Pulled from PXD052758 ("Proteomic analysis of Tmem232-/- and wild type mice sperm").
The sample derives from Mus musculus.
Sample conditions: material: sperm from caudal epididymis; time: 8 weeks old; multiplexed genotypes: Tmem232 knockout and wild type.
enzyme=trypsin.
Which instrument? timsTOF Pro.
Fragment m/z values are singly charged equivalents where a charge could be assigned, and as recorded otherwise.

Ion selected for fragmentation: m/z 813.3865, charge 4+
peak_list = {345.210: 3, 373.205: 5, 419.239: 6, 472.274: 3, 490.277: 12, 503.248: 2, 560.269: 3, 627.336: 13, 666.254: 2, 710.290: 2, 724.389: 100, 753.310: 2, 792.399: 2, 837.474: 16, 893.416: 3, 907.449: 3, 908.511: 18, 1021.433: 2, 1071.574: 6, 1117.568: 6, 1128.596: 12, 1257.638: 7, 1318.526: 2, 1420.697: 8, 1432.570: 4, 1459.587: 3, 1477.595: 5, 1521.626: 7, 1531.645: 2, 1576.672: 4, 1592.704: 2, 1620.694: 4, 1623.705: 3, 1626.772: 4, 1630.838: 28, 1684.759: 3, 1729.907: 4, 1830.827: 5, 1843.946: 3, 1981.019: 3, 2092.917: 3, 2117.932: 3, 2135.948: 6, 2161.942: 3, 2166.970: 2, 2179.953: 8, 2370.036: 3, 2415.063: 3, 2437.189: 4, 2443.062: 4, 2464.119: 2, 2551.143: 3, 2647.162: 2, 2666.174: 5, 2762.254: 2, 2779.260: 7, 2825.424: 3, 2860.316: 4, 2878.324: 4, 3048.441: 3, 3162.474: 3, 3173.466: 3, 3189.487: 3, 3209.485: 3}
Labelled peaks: 419.24 = y3, 490.28 = y4, 627.34 = y5, 724.39 = y6, 837.47 = y7, 908.51 = y8, 1071.57 = y9, 1128.60 = y10, 1684.76 = y14, 2464.12 = y22, 2551.14 = y23, 2666.17 = y24, 2779.26 = y25, 2878.32 = y26, 3048.44 = y28, 373.21 = b4, 472.27 = b5, 2179.95 = b21, 2762.25 = y25-NH3, 2860.32 = y26-H2O, 2161.94 = b21-H2O, 345.21 = a4
Possible peptides:
- TTGIVLDSGDGVTHNVP(+15.99)IYEGYALPHAIMR, carrying a calcium ion in place of two protons (+37.947 Da) at an undetermined site	40%
- something else	60%